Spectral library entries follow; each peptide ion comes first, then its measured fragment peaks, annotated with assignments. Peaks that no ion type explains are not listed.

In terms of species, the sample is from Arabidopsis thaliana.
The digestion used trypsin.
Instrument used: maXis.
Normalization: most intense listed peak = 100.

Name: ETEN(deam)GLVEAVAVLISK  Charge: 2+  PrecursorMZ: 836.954
213.086	9	b2-18
234.145	13	y2
302.097	8	internal EN(deam)G
342.131	16	b3-18
347.227	13	y3
460.311	33	y4
514.178	29	b5-18
532.184	10	b5
559.379	17	y5
627.262	49	b6-18
630.416	44	y6
721.910	25	y14^2
726.330	19	b7-18
729.495	18	y7
800.522	29	y8
855.375	8	b8-18
873.395	10	b8
929.564	100	y9
1028.634	93	y10
1141.715	8	y11
1313.768	45	y13
1442.814	13	y14
Confidence: confident

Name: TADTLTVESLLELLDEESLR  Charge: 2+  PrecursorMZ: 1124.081
375.233	54	y3
502.253	38	b5
585.284	55	b6-18
603.292	83	b6
674.373	25	a7
702.373	34	b7
748.346	58	y6
813.394	15	b8-18
831.412	56	b8
861.437	64	y7
974.513	60	y8
1031.514	26	b10
1103.557	100	y9
1144.605	85	b11
1216.658	50	y10
1545.787	31	y13
Confidence: confident

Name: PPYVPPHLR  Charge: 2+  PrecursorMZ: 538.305
271.178	19	y2-17
310.186	13	y5^2
358.175	20	b3
425.260	15	y3
429.246	22	a4
457.243	22	b4
522.315	49	y4
619.365	100	y5
718.429	22	y6
881.503	19	y7
978.555	40	y8
1075.602	23	prec
Confidence: confident